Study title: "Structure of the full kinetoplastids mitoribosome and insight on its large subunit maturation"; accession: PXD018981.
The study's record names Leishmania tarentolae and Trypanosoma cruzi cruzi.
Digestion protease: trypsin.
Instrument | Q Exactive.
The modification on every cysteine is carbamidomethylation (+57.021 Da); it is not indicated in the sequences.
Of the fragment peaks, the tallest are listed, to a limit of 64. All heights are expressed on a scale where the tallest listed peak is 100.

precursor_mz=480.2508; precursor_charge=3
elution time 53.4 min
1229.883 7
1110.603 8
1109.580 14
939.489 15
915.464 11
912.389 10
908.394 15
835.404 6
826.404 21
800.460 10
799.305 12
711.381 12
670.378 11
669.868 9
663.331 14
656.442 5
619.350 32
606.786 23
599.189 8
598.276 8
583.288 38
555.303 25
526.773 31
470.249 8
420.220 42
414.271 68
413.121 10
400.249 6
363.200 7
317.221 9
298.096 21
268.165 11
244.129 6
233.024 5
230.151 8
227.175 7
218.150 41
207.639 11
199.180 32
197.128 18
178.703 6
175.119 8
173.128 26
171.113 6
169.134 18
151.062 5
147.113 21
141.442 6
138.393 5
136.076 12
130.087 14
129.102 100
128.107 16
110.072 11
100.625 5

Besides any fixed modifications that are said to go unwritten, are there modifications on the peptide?
Yes, it is modified: deamidation on N5.

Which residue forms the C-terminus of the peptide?
K, lysine.

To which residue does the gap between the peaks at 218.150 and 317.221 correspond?
The gap equals 99.071 and corresponds to valine (V), which has a residue mass of 99.068.

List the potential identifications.
ILCHN[+0.9840]GETVPVAK
Estimated confidence: 0.98

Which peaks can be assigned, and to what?
110.072 immonium H | 129.102 y1-H2O | 130.087 y1-NH3 | 147.113 y1 | 199.180 a2 | 207.639 y4++ | 218.150 y2 | 227.175 b2 | 268.165 int PVA | 317.221 y3 | 413.121 int CHN[+0.9840] | 414.271 y4 | 526.773 y10++ | 598.276 y11-NH3++ | 606.786 y11++ | 663.331 y12++ | 800.460 y8 | 908.394 b8-H2O

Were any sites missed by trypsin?
No site was missed.

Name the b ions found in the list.
b2.